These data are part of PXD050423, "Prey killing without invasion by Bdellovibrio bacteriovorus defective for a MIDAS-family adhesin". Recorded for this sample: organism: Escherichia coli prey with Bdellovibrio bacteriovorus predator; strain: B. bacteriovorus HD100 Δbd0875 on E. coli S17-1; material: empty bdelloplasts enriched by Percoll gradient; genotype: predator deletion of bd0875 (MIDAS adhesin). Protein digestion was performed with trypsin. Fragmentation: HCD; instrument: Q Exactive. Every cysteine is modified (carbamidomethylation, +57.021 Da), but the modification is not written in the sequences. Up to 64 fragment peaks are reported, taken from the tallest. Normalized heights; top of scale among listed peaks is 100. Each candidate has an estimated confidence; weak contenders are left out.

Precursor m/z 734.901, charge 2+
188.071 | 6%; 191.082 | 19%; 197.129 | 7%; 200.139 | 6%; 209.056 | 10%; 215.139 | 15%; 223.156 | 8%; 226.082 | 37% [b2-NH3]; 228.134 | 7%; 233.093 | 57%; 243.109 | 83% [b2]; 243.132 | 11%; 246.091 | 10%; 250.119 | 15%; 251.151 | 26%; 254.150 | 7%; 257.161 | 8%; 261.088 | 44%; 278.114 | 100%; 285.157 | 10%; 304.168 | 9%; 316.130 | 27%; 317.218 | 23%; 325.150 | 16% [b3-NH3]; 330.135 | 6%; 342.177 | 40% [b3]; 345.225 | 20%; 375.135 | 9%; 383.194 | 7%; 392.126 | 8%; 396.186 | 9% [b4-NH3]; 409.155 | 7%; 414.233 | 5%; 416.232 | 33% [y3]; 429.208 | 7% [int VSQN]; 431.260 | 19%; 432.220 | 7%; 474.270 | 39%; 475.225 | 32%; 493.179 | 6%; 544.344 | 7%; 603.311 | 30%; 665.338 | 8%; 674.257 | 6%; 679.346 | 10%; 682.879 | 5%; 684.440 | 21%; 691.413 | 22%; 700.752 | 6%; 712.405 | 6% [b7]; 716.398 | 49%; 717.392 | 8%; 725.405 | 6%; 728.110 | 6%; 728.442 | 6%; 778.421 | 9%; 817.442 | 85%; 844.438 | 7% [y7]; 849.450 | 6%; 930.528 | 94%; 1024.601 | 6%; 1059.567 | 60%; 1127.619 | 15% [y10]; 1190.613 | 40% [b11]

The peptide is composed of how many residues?
13 residues in total.

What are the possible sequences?
NQVALVSQNVHLF, probability 0.99

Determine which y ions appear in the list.
y3, y7 and y10.